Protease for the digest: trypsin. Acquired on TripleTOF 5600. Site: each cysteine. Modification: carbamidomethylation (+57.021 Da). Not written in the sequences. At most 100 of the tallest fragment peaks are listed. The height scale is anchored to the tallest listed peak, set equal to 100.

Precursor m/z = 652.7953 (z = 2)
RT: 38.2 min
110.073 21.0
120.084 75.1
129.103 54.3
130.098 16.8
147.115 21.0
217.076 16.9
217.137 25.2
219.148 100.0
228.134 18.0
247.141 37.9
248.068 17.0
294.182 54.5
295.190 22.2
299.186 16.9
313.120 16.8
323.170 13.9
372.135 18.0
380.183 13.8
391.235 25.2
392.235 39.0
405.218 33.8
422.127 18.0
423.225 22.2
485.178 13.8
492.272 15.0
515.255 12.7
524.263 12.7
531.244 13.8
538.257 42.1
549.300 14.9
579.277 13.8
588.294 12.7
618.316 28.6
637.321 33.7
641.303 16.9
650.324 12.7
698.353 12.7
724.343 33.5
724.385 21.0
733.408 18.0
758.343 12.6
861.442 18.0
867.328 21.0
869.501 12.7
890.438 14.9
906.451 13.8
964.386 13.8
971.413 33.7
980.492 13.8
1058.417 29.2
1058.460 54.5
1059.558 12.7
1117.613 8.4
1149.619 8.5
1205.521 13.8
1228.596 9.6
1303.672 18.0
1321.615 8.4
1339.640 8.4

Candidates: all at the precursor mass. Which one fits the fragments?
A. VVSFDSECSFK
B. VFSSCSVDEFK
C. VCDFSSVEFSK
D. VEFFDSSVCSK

B. Matched b and y fragment ions: 3 for A, 10 for B, 2 for C and 2 for D.

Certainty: confident
Fragment annotation: a2 at 219.148, imm F at 120.084, y2 at 294.182, y9 at 1058.460, y1-H2O at 129.103, y4 at 538.257, b2 at 247.141, y3-H2O at 405.218, y5 at 637.321, y8 at 971.413, y6 at 724.343, y3 at 423.225, y1 at 147.115, y10 at 1205.521